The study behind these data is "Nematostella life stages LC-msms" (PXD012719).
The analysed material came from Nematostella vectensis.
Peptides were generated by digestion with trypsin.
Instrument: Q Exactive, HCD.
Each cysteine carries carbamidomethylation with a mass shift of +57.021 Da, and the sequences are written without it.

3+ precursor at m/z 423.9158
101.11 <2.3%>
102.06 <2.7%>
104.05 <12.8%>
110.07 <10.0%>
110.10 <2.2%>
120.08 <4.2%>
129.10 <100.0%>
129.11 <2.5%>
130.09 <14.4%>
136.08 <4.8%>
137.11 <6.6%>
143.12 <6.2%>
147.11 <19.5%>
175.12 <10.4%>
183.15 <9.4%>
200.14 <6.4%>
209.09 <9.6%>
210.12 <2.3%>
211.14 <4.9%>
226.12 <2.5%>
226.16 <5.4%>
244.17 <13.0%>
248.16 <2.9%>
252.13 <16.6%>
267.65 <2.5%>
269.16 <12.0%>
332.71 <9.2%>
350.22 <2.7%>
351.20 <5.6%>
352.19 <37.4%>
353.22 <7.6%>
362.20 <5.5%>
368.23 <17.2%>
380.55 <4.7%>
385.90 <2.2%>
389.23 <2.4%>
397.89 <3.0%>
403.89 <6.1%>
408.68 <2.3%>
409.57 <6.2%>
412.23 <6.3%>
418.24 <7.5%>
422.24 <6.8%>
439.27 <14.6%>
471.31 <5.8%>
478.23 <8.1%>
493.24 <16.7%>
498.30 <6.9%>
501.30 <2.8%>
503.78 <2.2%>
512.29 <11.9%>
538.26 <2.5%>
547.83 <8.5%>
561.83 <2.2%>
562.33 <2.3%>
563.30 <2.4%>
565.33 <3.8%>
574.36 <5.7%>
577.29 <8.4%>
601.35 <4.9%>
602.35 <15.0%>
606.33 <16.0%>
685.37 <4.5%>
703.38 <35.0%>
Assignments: y1 +K (147.11), y2 +T (248.16), y3 +N (362.20), y4 +M (493.24), y5 +L (606.33), y6 +P (703.38), y6(2+) (352.19), y9(2+) +VAK (501.30), b2 +(+26)-NK (269.16), b3 +V (368.23), b4 +A (439.27), b6(2+) +KP (332.71), y1-H2O (129.10), y1-NH3 (130.09), y6-H2O (685.37), b2-NH3 (252.13), b3-H2O (350.22), b3-NH3 (351.20), b4-NH3 (422.24), precursor-NH3(3+) (418.24), internal PL-CO (183.15), internal AK (200.14), internal PL (211.14), internal KP (226.16), K immonium (101.11), M immonium (104.05)
Peptide: (+26)-NKVAKPLMNTK, 0.90
Error: -1.5 ppm
Explained intensity: 65%
Precursor neutral mass: 1268.726 Da
Order taken from the database: N1-K2